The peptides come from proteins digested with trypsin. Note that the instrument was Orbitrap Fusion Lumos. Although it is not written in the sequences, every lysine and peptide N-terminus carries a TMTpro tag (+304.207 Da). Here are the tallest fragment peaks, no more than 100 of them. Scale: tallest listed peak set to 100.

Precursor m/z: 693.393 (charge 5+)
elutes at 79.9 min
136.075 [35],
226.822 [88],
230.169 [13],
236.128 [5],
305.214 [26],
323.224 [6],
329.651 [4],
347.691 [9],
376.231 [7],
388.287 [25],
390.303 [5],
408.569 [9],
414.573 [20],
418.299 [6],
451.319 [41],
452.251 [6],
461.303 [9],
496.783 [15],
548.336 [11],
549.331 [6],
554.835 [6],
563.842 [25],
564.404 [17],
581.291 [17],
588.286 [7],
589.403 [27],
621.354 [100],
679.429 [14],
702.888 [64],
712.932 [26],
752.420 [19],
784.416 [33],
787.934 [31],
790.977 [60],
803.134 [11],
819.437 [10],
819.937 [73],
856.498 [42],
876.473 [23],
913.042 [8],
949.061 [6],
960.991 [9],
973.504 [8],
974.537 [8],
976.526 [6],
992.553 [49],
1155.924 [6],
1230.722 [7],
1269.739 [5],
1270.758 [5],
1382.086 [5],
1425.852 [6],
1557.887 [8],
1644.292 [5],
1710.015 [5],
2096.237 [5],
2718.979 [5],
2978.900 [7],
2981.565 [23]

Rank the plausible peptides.
M[Oxidation]ELKDYYAIMGVKPTDDLK
Confidence: 0.99

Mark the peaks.
Imm-Y = 136.075, intact tag = 305.214, y1+ = 451.319, b1+ = 452.251, y6++ = 496.783, internal KD = 548.336, b4-H2O++ = 554.835, b4++ = 563.842, y2+ = 564.404, b2+ = 581.291, b5++ = 621.354, y3+ = 679.429, b6++ = 702.888, y7++ = 712.932, b7++ = 784.416, y9++ = 790.977, b8++ = 819.937, y10++ = 856.498, b9++ = 876.473, y11++ = 913.042, y6-H2O+ = 974.537, y6+ = 992.553

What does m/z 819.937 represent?
What appears at m/z 819.937 is b8++, namely the first 8 residues (MELKDYYA), charge 2+.